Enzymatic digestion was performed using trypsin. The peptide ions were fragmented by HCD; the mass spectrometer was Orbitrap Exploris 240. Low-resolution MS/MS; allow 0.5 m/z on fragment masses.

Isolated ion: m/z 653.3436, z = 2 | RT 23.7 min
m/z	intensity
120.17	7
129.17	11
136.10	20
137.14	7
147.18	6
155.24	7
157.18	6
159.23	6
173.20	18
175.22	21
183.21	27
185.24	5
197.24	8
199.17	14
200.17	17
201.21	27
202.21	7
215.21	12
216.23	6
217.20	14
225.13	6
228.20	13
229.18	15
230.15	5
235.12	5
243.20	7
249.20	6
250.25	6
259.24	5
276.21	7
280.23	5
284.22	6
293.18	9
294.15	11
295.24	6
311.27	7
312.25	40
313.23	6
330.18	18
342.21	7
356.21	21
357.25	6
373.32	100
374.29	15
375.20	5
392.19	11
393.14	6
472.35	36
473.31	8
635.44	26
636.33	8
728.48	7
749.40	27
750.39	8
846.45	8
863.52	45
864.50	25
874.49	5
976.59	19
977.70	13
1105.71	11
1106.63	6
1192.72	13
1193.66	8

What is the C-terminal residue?
That is arginine (R).

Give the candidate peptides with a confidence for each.
LSELNNYVPTR (almost certain, 99%)

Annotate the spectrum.
  136.10 Y immonium
  157.18 y1-18
  173.20 a2
  175.22 y1
  183.21 b2-18
  201.21 b2
  259.24 y2-17
  276.21 y2
  312.25 b3-18
  330.18 b3
  356.21 y3-17
  357.25 y3-17+i
  373.32 y3
  374.29 y3+i
  472.35 y4
  473.31 y4+i
  635.44 y5
  636.33 y5+i
  749.40 y6
  750.39 y6+i
  846.45 y7-17
  863.52 y7
  864.50 y7+i
  976.59 y8
  977.70 y8+i
  1105.71 y9
  1106.63 y9+i
  1192.72 y10
  1193.66 y10+i

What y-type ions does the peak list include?
y1, y2, y3, y4, y5, y6, y7, y8, y9 and y10.

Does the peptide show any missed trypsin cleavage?
None were missed.

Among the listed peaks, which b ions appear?
b2 and b3.